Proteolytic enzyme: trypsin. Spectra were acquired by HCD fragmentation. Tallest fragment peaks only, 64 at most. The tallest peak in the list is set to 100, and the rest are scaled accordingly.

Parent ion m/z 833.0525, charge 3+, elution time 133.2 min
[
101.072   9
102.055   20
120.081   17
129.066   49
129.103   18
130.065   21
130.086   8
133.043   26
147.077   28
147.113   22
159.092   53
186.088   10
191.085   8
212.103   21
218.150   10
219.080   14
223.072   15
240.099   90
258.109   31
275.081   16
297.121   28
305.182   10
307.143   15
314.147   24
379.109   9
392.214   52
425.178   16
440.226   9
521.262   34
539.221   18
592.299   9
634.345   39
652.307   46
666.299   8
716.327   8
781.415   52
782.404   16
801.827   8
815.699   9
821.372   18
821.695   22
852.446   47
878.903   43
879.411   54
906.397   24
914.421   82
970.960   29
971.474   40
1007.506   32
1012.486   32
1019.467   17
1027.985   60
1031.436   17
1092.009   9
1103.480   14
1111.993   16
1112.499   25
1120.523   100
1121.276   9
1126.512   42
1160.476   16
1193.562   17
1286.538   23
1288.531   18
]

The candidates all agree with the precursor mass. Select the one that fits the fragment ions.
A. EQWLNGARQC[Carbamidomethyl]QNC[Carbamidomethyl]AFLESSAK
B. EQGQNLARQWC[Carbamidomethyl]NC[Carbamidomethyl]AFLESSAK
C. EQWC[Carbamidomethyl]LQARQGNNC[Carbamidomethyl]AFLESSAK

B, that is, EQGQNLARQWC[Carbamidomethyl]NC[Carbamidomethyl]AFLESSAK. Counting the matched b and y ions gives 12 for A, 18 for B and 12 for C.

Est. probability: 99%
Ion assignments: 147.113 [y1] | 218.150 [y2] | 305.182 [y3] | 392.214 [y4] | 521.262 [y5] | 634.345 [y6] | 781.415 [y7] | 852.446 [y8] | 1012.486 [y9] | 1126.512 [y10] | 1286.538 [y11] | 878.903 [y14^2] | 914.421 [y15^2] | 970.960 [y16^2] | 1027.985 [y17^2] | 1092.009 [y18^2] | 1120.523 [y19^2] | 258.109 [b2] | 129.103 [y1-18] | 130.086 [y1-17] | 1019.467 [y17-17^2] | 1111.993 [y19-17^2] | 240.099 [b2-18] | 297.121 [b3-18] | 425.178 [b4-18] | 539.221 [b5-18] | 652.307 [b6-18] | 440.226 [b8-18^2] | 1007.506 [b9-18] | 102.055 [a1] | 186.088 [internal QG] | 275.081 [internal C[Carbamidomethyl]N] | 314.147 [internal QGQ] | 101.072 [immonium Q] | 120.081 [immonium F] | 133.043 [immonium C(cam)] | 159.092 [immonium W] | 879.411 [y14^2 13C] | 1112.499 [y19-17^2 13C]